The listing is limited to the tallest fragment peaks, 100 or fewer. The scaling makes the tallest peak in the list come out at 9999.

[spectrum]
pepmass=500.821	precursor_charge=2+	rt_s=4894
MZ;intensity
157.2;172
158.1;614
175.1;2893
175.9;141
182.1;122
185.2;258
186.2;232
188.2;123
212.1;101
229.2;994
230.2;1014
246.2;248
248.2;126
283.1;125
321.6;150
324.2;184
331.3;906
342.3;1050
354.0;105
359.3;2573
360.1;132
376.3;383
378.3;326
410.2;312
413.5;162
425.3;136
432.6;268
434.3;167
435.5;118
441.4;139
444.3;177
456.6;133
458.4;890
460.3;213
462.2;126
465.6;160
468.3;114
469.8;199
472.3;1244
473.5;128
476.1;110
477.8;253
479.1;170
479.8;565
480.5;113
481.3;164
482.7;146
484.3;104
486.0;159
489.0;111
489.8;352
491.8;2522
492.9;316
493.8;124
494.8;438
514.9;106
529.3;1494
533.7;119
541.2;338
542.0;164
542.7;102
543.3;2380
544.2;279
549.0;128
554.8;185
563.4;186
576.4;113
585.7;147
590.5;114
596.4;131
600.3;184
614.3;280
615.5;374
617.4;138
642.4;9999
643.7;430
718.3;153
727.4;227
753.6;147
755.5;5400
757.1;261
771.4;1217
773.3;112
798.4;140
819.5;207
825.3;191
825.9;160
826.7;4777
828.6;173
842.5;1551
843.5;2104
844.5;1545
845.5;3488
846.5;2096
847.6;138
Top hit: [TMT6plex]-ELAVLAR (98%)
Chemical formula: C42[13C]4H82N11[15N]O12 | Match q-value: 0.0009 | Species: Paratrimastix pyriformis
Annotated peaks: 158.1 y1-17, 175.1 y1, 229.2 y2-17, 246.2 y2, 331.3 a1, 342.3 y3-17, 359.3 y3 or b1, 458.4 y4, 472.3 b2, 473.5 b2 iso1, 491.8 parent-18^2, 529.3 y5, 543.3 b3, 544.2 b3 iso1, 642.4 y6, 755.5 b5, 826.7 b6

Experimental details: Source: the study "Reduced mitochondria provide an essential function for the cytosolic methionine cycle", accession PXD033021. Origin (species): Paratrimastix pyriformis. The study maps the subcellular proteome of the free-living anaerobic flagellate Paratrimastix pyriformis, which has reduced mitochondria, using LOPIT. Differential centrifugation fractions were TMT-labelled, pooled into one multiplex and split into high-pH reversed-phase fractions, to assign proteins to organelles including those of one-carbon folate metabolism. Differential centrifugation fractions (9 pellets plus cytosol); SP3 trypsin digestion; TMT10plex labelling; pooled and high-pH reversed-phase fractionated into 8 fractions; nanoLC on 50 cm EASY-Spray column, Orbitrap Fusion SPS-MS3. Sample conditions: material: cells; tmt channels: differential centrifugation subcellular fractions (LOPIT). Protease: trypsin. Spectra were recorded on Orbitrap Fusion using CID fragmentation. Fragment tolerance: 0.5 m/z.